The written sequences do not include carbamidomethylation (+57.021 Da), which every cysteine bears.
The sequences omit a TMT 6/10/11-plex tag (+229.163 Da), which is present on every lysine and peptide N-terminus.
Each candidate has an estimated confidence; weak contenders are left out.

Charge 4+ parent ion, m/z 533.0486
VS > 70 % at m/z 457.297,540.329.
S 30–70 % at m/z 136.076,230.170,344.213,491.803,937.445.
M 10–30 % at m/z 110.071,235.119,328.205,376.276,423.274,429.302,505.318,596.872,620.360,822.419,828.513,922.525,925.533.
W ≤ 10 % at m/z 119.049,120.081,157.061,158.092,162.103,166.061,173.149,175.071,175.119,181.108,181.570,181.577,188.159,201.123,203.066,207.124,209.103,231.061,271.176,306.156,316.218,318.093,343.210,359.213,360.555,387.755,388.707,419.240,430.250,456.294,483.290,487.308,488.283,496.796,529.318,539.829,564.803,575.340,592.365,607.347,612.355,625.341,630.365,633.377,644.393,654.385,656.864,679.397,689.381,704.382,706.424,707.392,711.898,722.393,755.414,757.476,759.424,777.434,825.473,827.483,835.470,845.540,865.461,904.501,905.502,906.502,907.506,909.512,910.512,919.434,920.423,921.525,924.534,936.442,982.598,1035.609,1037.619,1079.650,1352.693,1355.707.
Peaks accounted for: 110.07 imm H, 136.08 imm Y, 175.07 internal SD-CO, 181.11 internal HA-CO, 203.07 internal SD, 207.12 internal PH-CO, 209.10 internal HA, 230.17 tag ion, 231.06 internal DD, 235.12 internal PH, 306.16 internal PHA, 316.22 a1, 318.09 internal SDD, 328.21 y6^3, 344.21 b1, 360.56 y7^3, 376.28 y1, 387.76 y4^2, 419.24 internal IPHA, 423.27 y5^2, 429.30 a2, 457.30 b2, 483.29 y6-NH3^2, 487.31 y2-H2O, 491.80 y6^2, 505.32 y2, 540.33 y7^2, 575.34 internal PHALR, 592.37 a3, 596.87 y8^2, 620.36 b3, 644.39 y3-NH3, 654.39 y9^2, 679.40 a4, 689.38 b4-H2O, 704.38 internal PHALRE, 707.39 b4, 711.90 y10^2, 755.41 y11^2, 757.48 y4-NH3, 822.42 b5, 828.51 y5-NH3, 845.54 y5, 919.43 b6-H2O, 920.42 b6-NH3, 937.45 b6, 982.60 y6, 1079.65 y7
Candidate peptides: {"NLYSDDIPHALREK": "firm"}
Modifications: only the fixed ones
Molecular formula: C89[13C]8H155N23[15N]2O28
Mass error: -1.4 ppm
Intensity explained: 79%
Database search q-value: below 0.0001
Species: Mus musculus
Observed mass: 2128.165 Da
Order not fixed by the main ion series: L11-R12
Another precursor seems to contribute: EAVTFLR, 2+, precursor 532.82. Ions: 175.12 y1, 430.25 b2, 529.32 b3, 630.37 b4, 706.42 y6, 777.43 b5

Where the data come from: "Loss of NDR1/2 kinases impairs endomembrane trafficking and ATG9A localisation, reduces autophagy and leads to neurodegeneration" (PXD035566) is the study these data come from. The material is from Mus musculus. Sample conditions: strain: C57BL/6J background; material: hippocampus; time: postnatal day 20; extract: total proteome (phospho-enrichment flow-through), high-pH reversed-phase fraction; tmt mix: 5 control and 5 Ndr1/2 double knockout hippocampi; fraction: high-pH fraction 4. The protein sample was treated with trypsin for digestion. Spectra from Orbitrap Eclipse, fragmentation method HCD.